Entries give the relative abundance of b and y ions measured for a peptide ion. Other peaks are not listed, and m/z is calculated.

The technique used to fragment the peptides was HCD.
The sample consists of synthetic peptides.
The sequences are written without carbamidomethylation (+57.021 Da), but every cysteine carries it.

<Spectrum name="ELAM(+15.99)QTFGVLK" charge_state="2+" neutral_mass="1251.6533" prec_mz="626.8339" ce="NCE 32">
<mz_array>260.197 664.403 792.461 147.113 416.287 243.134 563.355 1010.534 470.252 939.497 314.171 505.771 359.265 562.313 690.313 396.734 589.265</mz_array>
<intensity_array>100 80 78 77 58 57 52 41 35 33 19 15 13 4 2 1 1</intensity_array>
<ion>"y2" "y6" "y7" "y1" "y4" "b2" "y5" "y9" "y8^2" "y8" "b3" "y9^2" "y3" "y10^2" "b6" "y7^2" "b5"</ion>
</Spectrum>

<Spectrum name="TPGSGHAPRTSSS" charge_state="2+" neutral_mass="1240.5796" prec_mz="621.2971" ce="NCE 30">
<mz_array>570.773 522.247 634.315 705.353 1043.486 842.411 608.279 899.433 493.736 568.776 199.108 421.709 537.242 450.220 986.465 343.161 400.183 525.260 256.129 431.220 481.744 193.082</mz_array>
<intensity_array>100 58 53 37 30 16 15 14 11 11 10 10 9 8 7 5 4 4 3 3 3 2</intensity_array>
<ion>"y12^2" "y11^2" "y6" "y7" "y11" "y8" "b7" "y9" "y10^2" "b12^2" "b2" "y8^2" "b6" "y9^2" "y10" "b4" "b5" "b11^2" "b3" "b9^2" "b10^2" "y2"</ion>
</Spectrum>

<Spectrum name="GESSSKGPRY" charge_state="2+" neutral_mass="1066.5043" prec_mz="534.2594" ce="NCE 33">
<mz_array>492.257 187.071 441.227 274.103 435.235 397.711 182.081 354.195 310.679 443.723 338.182 505.749</mz_array>
<intensity_array>100 60 29 16 15 14 8 8 7 6 4 3</intensity_array>
<ion>"y4" "b2" "y8^2" "b3" "y3" "y7^2" "y1" "y6^2" "y5^2" "b9^2" "y2" "y9^2"</ion>
</Spectrum>

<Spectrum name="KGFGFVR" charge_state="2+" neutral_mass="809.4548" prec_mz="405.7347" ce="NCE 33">
<mz_array>682.367 625.346 175.119 478.277 186.124 333.192 421.256 274.187 537.282</mz_array>
<intensity_array>100 25 17 17 3 3 3 2 2</intensity_array>
<ion>"y6" "y5" "y1" "y4" "b2" "b3" "y3" "y2" "b5"</ion>
</Spectrum>

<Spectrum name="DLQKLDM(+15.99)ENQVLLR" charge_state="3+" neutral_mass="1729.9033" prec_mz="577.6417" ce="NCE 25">
<mz_array>401.287 500.355 751.903 616.285 628.414 229.118 687.874 288.203 742.457 552.255 175.119 713.383 357.177 598.356 860.418 665.819 989.461 871.500 1103.504 371.732 430.713 485.272 495.234 509.771 314.711 250.681 567.285 623.827 1231.562 1133.562</mz_array>
<intensity_array>100 97 72 51 51 47 38 24 24 20 19 15 14 11 11 9 9 8 7 5 5 5 5 5 4 3 3 3 3 1</intensity_array>
<ion>"y3" "y4" "y12^2" "b10^2" "y5" "b2" "y11^2" "y2" "y6" "b9^2" "y1" "b6" "b3" "b5" "b7" "b11^2" "b8" "y7" "b9" "y6^2" "b7^2" "b4" "b8^2" "y8^2" "y5^2" "y4^2" "y9^2" "y10^2" "b10" "y9"</ion>
</Spectrum>

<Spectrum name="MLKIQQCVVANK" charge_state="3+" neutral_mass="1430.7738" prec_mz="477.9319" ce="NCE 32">
<mz_array>431.261 332.193 147.113 261.156 594.332 650.874 530.330 690.360 1059.562 245.132 818.419 946.477 486.311 216.134 586.320 742.428 451.733 371.718 902.459</mz_array>
<intensity_array>100 78 71 68 65 56 45 36 34 21 20 16 15 14 13 12 11 9 9</intensity_array>
<ion>"y4" "y3" "y1" "y2" "y10^2" "y11^2" "y5" "y6" "y9" "b2" "y7" "y8" "b4" "y4^2" "b10^2" "b6" "b7^2" "b6^2" "b7"</ion>
</Spectrum>

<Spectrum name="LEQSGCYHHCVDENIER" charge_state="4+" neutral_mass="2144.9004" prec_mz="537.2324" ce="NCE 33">
<mz_array>243.134 775.358 304.162 888.365 531.289 660.331 175.119 417.246 844.849 586.262 654.791 1034.457 592.579 874.427 1171.516 736.323 816.338 808.317 743.796 865.338 209.126 563.568 636.748 371.193 517.732 577.228</mz_array>
<intensity_array>100 90 86 75 71 69 67 53 51 35 29 29 27 27 22 18 16 14 12 10 8 8 8 6 6 4</intensity_array>
<ion>"b2" "y6" "y2" "y14^2" "y4" "y5" "y1" "y3" "y13^2" "y9^2" "y10^2" "y8" "y14^3" "y7" "y9" "y11^2" "y12^2" "b13^2" "b12^2" "b14^2" "y3^2" "y13^3" "b10^2" "b3" "y8^2" "b14^3"</ion>
</Spectrum>

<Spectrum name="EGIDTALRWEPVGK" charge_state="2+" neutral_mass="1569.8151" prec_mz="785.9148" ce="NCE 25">
<mz_array>400.255 1171.574 204.134 578.827 721.394 1367.695</mz_array>
<intensity_array>100 67 50 33 33 33</intensity_array>
<ion>"y4" "b10" "y2" "y10^2" "y13^2" "b12"</ion>
</Spectrum>

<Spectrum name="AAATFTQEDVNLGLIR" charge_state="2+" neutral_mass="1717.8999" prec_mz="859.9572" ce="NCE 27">
<mz_array>1257.680 1028.573 1156.632 899.531 1404.748 458.309 685.436 315.166 784.504 214.119 571.393 288.203 462.235 175.119 143.081 1505.796 629.344 401.287 563.282 753.402 702.878 691.341 820.384 935.411 1261.606 1034.479 578.820 788.920 1148.522 1576.833</mz_array>
<intensity_array>100 71 59 45 39 36 35 26 20 17 14 13 13 12 11 9 8 7 7 7 6 5 5 5 5 4 3 3 2 2</intensity_array>
<ion>"y11" "y9" "y10" "y8" "y12" "y4" "y6" "b4" "y7" "b3" "y5" "y2" "b5" "y1" "b2" "y13" "y11^2" "y3" "b6" "y13^2" "y12^2" "b7" "b8" "b9" "b12" "b10" "y10^2" "y14^2" "b11" "y14"</ion>
</Spectrum>

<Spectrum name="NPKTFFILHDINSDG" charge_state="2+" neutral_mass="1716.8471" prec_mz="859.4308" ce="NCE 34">
<mz_array>607.322 757.311 441.246 340.198 961.551 1277.616 848.466 1378.664 212.103 1130.548 870.395 663.864 588.314 983.479 191.066 392.141 1506.759 735.382 802.409</mz_array>
<intensity_array>100 97 47 40 40 37 34 33 32 31 28 20 18 17 16 16 16 14 14</intensity_array>
<ion>"b10^2" "y7" "b4" "b3" "b8" "y11" "b7" "y12" "b2" "y10" "y8" "b11^2" "b5" "y9" "y2" "y4" "y13" "b6" "y14^2"</ion>
</Spectrum>